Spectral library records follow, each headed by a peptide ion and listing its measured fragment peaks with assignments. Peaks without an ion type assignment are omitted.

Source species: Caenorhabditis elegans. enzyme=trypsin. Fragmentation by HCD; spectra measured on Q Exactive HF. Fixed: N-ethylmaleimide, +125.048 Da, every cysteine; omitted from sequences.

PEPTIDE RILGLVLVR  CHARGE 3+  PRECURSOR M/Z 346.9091
1) '72.081': 100 (immonium V)
2) '86.097': 96 (immonium L/I)
3) '112.087': 3 (immonium R-NH3)
4) '157.109': 3 (y1-H2O)
5) '158.092': 3 (y1-NH3)
6) '175.119': 31 (y1)
7) '185.165': 17 (LV-CO internal)
8) '194.139': 5 (y3²⁺)
9) '213.160': 10 (LV internal)
10) '242.198': 3 (a2)
11) '243.673': 4 (y4²⁺)
12) '257.161': 7 (y2-NH3)
13) '270.192': 8 (b2)
14) '274.187': 37 (y2)
15) '355.281': 2 (a3)
16) '370.245': 3 (y3-NH3)
17) '383.277': 3 (b3)
18) '387.271': 94 (y3)
19) '412.303': 5 (a4)
20) '423.272': 2 (b4-NH3)
21) '440.298': 70 (b4)
22) '486.340': 42 (y4)
23) '525.387': 40 (a5)
24) '553.382': 66 (b5)
25) '599.423': 2 (y5)
26) '624.456': 7 (a6)
27) '652.451': 10 (b6)
28) '656.447': 3 (y6)
Conf.: confident

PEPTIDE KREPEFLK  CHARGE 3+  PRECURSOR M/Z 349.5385
1) '74.061': 7 (y1²⁺)
2) '84.045': 7 (immonium E-H2O)
3) '84.081': 100 (immonium K-NH3)
4) '86.097': 86 (immonium L/I)
5) '102.055': 15 (immonium E)
6) '120.081': 43 (immonium F)
7) '129.102': 53 (y1-H2O)
8) '130.086': 35 (y1-NH3)
9) '147.113': 36 (y1)
10) '199.114': 8 (b3-NH3²⁺)
11) '227.103': 5 (EP internal)
12) '247.640': 11 (b4-NH3²⁺)
13) '260.197': 10 (y2)
14) '268.177': 10 (b2-NH3)
15) '312.161': 15 (b5-NH3²⁺)
16) '317.185': 5 (y5²⁺)
17) '320.674': 3 (b5²⁺)
18) '343.862': 36 (precursor-NH3³⁺)
19) '374.170': 4 (PEF internal)
20) '385.694': 6 (b6-NH3²⁺)
21) '394.208': 8 (b6²⁺)
22) '397.219': 9 (b3-NH3)
23) '407.265': 13 (y3)
24) '450.750': 4 (b7²⁺)
25) '459.756': 14 (y7²⁺)
26) '518.298': 4 (y4-H2O)
27) '536.309': 4 (y4)
28) '623.315': 14 (b5-NH3)
29) '633.362': 3 (y5)
30) '640.342': 4 (b5)
31) '770.384': 9 (b6-NH3)
32) '787.408': 6 (b6)
Conf.: confident

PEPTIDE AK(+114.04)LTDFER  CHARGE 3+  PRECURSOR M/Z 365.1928
1) '84.045': 4 (immonium E-H2O)
2) '86.097': 100 (immonium L/I)
3) '88.040': 7 (immonium D)
4) '102.055': 3 (immonium E)
5) '112.087': 2 (immonium R-NH3)
6) '120.081': 43 (immonium F)
7) '158.092': 3 (y1-NH3)
8) '175.119': 32 (y1)
9) '187.144': 9 (LT-CO internal)
10) '189.087': 4 (TD-CO internal)
11) '197.129': 4 (LT-H2O internal)
12) '215.139': 6 (LT internal)
13) '217.082': 5 (TD internal)
14) '226.119': 10 (y3²⁺)
15) '235.108': 5 (DF-CO internal)
16) '263.103': 3 (DF internal)
17) '277.118': 3 (FE internal)
18) '286.151': 6 (y2-H2O)
19) '287.135': 5 (y2-NH3)
20) '297.156': 4 (b2-NH3)
21) '304.161': 32 (y2)
22) '314.182': 16 (b2)
23) '356.229': 6 (K(+114.04)L internal)
24) '427.266': 12 (b3)
25) '434.202': 2 (y3-NH3)
26) '451.230': 62 (y3)
27) '548.247': 4 (y4-H2O)
28) '549.229': 3 (y4-NH3)
29) '566.257': 55 (y4)
30) '649.294': 6 (y5-H2O)
31) '667.305': 34 (y5)
32) '762.378': 6 (y6-H2O)
33) '780.388': 11 (y6)
Conf.: confident

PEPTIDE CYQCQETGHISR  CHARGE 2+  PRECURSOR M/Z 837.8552
1) '136.076': 10 (immonium Y)
2) '175.119': 30 (y1)
3) '201.069': 7 (a1)
4) '201.124': 8 (IS internal)
5) '258.108': 10 (QE internal)
6) '262.151': 93 (y2)
7) '357.123': 14 (QC internal)
8) '364.132': 51 (a2)
9) '375.235': 53 (y3)
10) '392.127': 40 (b2)
11) '512.294': 31 (y4)
12) '520.186': 57 (b3)
13) '569.316': 69 (y5)
14) '578.264': 15 (y9²⁺)
15) '633.289': 12 (y10-H2O²⁺)
16) '633.782': 18 (y10-NH3²⁺)
17) '670.363': 92 (y6)
18) '748.243': 24 (b4)
19) '781.396': 13 (y7-H2O)
20) '799.406': 72 (y7)
21) '828.849': 13 (precursor-H2O²⁺)
22) '829.343': 18 (precursor-NH3²⁺)
23) '909.452': 8 (y8-H2O)
24) '910.440': 18 (y8-NH3)
25) '927.465': 62 (y8)
26) '1005.346': 9 (b6)
27) '1137.512': 10 (y9-H2O)
28) '1138.501': 13 (y9-NH3)
29) '1155.521': 100 (y9)
30) '1266.556': 22 (y10-NH3)
31) '1272.478': 16 (a9)
32) '1283.582': 22 (y10)
33) '1300.474': 20 (b9)
34) '1413.554': 8 (b10)
Conf.: confident

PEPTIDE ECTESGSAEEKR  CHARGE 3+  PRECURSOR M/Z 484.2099
1) '102.055': 30 (a1)
2) '117.066': 6 (SG-CO internal)
3) '145.061': 11 (SG internal)
4) '175.119': 21 (y1)
5) '203.103': 51 (TE-CO internal)
6) '207.627': 6 (y3-H2O²⁺)
7) '213.087': 8 (TE-H2O internal)
8) '231.097': 39 (TE internal)
9) '272.147': 5 (y4-H2O²⁺)
10) '303.214': 28 (y2)
11) '316.672': 13 (y5²⁺)
12) '318.129': 6 (TES internal)
13) '330.112': 25 (a2)
14) '340.096': 30 (b2-H2O)
15) '351.182': 6 (y6-H2O²⁺)
16) '358.106': 6 (b2)
17) '360.187': 19 (y6²⁺)
18) '388.698': 38 (y7²⁺)
19) '423.209': 16 (y8-H2O²⁺)
20) '432.214': 100 (y8²⁺)
21) '432.256': 16 (y3)
22) '441.144': 9 (b3-H2O)
23) '487.731': 60 (y9-H2O²⁺)
24) '496.735': 31 (y9²⁺)
25) '538.254': 9 (y10-H2O²⁺)
26) '547.260': 41 (y10²⁺)
27) '561.299': 33 (y4)
28) '632.336': 27 (y5)
29) '719.368': 19 (y6)
30) '776.390': 32 (y7)
31) '845.412': 5 (y8-H2O)
32) '863.421': 63 (y8)
33) '992.463': 7 (y9)
Conf.: confident